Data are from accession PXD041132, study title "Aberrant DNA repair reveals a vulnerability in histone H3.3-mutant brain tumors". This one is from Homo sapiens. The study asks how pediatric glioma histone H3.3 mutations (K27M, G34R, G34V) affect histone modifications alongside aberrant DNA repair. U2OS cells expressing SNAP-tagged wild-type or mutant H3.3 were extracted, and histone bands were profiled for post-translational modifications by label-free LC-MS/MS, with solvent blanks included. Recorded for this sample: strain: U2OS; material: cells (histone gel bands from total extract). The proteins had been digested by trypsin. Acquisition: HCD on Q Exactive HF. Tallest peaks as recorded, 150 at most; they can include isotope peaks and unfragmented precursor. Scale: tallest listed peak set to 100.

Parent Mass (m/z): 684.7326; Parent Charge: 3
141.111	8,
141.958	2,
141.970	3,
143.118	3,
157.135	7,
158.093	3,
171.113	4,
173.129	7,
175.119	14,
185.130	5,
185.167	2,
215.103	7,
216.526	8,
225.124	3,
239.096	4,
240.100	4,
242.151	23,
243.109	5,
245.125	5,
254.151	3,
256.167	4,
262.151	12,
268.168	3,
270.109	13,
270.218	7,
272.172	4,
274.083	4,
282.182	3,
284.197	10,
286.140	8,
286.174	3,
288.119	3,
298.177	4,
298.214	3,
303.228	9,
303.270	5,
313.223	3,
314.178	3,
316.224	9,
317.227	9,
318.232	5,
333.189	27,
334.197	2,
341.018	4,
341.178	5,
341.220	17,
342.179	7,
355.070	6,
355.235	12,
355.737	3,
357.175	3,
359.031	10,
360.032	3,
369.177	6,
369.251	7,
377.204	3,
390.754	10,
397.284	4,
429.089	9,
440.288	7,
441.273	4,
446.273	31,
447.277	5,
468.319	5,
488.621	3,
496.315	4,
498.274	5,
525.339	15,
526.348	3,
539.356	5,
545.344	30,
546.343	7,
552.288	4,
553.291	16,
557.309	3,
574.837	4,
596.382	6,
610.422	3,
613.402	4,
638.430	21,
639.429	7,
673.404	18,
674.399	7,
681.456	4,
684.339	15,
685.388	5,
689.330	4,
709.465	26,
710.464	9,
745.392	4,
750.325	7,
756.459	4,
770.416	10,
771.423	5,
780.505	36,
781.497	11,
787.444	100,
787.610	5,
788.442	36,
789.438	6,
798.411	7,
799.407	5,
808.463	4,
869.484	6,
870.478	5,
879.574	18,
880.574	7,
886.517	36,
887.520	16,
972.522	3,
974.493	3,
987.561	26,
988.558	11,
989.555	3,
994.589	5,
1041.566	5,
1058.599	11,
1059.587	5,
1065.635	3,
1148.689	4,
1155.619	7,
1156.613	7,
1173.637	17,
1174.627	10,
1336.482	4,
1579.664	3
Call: GK[Propionyl]VK[Propionyl]LAAVDATVNQVLASR [likely]
Observed mass: 2051.176 Da
Peak labels: y1 at 175.119; y2 at 262.151; y3 at 333.189; y4 at 446.273; y5 at 545.344; y6 at 673.404; y7 at 787.444; y8 at 886.517; y9 at 987.561; y10 at 1058.599; y11 at 1173.637; b2 at 242.151; b3 at 341.220; b3(2+) at 171.113; b4 at 525.339; b5 at 638.430; b6 at 709.465; b6(2+) at 355.235; b7 at 780.505; b7(2+) at 390.754; b8 at 879.574; b8(2+) at 440.288; b9 at 994.589; b10 at 1065.635; y1-NH3 at 158.093; y2-NH3 at 245.125; y7-NH3 at 770.416; y8-NH3 at 869.484; y10-NH3 at 1041.566; y11-H2O at 1155.619; y11-NH3 at 1156.613; b2-NH3 at 225.124; b11-H2O(2+) at 574.837; a3 at 313.223; int(LA-CO) at 157.135; int(LA) at 185.130; int(VD) at 215.103; int(NQ) at 243.109; int(LAA) at 256.167; int(DAT-H2O) at 270.109; int(K[Propionyl]L-CO) at 270.218; int(K[Propionyl]V) at 284.197; int(AVD) at 286.140; int(DAT) at 288.119; int(K[Propionyl]L) at 298.214; int(VNQ) at 342.179; int(K[Propionyl]LA) at 369.251; int(VK[Propionyl]L) at 397.284; int(K[Propionyl]VK[Propionyl]) at 468.319; b6(2+)+i at 355.737; y4+i at 447.277; y5+i at 546.343; b5+i at 639.429; b6+i at 710.464; y7-NH3+i at 771.423; y7+i at 788.442; b8+i at 880.574; y8+i at 887.520; y9+i at 988.558; y9+2i at 989.555